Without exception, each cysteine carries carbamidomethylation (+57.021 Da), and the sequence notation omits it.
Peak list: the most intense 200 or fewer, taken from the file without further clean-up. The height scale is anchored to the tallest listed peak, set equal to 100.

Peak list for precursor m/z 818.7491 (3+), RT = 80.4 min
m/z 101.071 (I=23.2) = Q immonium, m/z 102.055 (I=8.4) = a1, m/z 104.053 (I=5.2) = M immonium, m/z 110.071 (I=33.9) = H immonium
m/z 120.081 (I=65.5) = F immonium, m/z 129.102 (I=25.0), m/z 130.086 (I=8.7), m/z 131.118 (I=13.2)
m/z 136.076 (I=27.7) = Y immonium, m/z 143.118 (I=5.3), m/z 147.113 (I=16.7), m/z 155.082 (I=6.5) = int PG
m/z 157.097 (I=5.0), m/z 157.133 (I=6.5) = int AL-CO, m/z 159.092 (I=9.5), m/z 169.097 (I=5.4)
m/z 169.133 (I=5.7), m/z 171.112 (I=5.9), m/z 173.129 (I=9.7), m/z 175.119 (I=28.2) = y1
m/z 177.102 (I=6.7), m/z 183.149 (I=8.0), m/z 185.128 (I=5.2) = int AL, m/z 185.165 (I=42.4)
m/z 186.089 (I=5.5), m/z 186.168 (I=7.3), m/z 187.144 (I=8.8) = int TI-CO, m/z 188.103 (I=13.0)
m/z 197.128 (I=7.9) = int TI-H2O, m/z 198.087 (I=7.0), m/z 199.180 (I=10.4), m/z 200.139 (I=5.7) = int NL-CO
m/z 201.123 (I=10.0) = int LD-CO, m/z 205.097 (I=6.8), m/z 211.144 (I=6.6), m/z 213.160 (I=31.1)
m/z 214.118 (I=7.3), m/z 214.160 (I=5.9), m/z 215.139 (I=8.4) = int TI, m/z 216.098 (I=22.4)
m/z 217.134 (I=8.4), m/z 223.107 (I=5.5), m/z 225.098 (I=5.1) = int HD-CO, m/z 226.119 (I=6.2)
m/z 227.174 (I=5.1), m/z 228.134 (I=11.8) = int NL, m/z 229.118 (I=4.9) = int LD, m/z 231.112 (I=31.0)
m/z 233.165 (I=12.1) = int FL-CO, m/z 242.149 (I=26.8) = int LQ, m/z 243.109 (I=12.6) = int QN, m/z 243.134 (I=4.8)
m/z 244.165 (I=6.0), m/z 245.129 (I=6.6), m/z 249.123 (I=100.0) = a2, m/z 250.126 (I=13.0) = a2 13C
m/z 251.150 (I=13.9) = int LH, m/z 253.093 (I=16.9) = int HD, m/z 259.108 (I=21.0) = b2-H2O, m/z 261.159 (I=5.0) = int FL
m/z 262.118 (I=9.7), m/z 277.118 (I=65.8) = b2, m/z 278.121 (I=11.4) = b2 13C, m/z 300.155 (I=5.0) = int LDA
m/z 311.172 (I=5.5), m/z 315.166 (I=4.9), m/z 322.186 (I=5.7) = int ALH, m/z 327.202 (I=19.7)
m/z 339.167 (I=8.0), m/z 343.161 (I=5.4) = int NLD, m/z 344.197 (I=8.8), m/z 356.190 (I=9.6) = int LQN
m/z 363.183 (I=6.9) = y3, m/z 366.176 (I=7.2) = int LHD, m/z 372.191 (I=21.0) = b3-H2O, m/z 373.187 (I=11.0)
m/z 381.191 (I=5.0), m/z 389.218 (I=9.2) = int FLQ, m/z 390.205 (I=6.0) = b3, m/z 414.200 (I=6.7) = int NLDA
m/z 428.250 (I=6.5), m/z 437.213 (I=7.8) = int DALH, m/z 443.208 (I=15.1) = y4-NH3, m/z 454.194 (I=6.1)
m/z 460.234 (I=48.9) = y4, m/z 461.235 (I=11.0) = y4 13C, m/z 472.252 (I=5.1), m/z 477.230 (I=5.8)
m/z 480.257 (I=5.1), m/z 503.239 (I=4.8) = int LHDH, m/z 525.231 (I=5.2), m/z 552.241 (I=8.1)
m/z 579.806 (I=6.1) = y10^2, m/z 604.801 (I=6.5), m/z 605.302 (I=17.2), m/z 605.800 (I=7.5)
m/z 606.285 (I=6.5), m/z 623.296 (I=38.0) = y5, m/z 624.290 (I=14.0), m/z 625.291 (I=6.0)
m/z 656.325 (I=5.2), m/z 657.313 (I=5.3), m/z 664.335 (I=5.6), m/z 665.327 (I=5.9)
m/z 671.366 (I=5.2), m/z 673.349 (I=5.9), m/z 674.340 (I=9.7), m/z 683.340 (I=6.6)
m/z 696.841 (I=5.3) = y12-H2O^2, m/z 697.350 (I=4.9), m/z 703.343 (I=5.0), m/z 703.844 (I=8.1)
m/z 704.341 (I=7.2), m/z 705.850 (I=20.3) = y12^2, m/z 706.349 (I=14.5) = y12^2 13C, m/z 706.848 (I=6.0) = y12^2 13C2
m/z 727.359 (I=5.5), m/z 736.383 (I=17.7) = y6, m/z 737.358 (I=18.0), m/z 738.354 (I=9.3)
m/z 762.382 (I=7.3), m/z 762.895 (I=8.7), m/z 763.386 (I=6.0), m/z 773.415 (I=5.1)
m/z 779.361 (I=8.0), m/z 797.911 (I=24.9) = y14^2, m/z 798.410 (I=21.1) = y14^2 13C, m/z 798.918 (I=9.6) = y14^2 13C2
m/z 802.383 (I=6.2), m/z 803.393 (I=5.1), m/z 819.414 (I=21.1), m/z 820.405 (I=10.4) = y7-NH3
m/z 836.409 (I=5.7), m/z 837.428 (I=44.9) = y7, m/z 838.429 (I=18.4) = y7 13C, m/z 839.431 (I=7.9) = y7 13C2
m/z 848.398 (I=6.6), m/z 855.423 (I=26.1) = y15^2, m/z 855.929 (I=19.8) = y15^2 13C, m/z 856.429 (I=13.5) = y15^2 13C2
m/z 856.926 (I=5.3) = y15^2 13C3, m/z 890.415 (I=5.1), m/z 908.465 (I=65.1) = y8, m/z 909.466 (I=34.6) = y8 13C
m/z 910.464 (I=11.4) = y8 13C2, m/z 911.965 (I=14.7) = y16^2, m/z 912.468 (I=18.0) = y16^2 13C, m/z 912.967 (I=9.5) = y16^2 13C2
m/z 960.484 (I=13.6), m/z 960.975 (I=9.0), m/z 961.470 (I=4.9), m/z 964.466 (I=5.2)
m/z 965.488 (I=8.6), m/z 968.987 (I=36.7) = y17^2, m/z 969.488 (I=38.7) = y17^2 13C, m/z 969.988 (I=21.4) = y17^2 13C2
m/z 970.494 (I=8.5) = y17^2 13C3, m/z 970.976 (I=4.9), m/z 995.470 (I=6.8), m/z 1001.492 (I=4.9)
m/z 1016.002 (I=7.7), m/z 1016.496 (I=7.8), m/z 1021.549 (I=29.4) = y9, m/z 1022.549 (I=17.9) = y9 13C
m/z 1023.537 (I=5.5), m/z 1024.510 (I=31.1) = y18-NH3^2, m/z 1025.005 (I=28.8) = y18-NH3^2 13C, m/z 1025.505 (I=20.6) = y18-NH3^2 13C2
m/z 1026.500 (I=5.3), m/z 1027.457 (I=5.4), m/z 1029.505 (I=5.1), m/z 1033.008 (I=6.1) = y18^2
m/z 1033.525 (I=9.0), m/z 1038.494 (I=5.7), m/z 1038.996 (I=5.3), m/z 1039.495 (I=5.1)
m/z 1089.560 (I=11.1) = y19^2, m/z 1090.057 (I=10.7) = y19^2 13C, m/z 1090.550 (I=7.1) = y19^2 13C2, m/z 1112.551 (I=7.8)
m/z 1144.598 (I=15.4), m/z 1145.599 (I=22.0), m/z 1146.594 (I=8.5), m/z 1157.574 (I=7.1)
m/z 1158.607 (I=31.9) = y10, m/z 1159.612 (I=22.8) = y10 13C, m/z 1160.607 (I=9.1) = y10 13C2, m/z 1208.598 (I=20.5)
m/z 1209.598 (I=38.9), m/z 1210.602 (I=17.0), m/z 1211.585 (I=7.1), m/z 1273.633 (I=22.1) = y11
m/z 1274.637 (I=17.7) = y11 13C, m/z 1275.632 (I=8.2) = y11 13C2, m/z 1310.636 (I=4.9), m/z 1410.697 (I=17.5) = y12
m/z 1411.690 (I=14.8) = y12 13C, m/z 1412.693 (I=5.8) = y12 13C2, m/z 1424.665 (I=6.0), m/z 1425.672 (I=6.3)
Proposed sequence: EFLQNLDALHDHLATIYPGMR
P(correct): 99%
Modified residues: none
Molecular formula: C110H168N30O32S
Error: +3.8 ppm
Matched intensity: 62%
Cleavages seen: 17 of 20
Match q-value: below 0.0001
Protein: Guanylate cyclase soluble subunit beta-1 (GUCY1B1, Q02153)
Protein positions: 96-116
Species: Homo sapiens
Order taken from the database: E1-F2, A8-L9, G19-M20

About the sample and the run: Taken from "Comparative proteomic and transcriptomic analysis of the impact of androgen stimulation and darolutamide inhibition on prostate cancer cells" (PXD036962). Species: Homo sapiens. Sample conditions: strain: VCaP; material: prostate cancer cell line. The digest was prepared with trypsin. Instrument: Q Exactive Plus, HCD.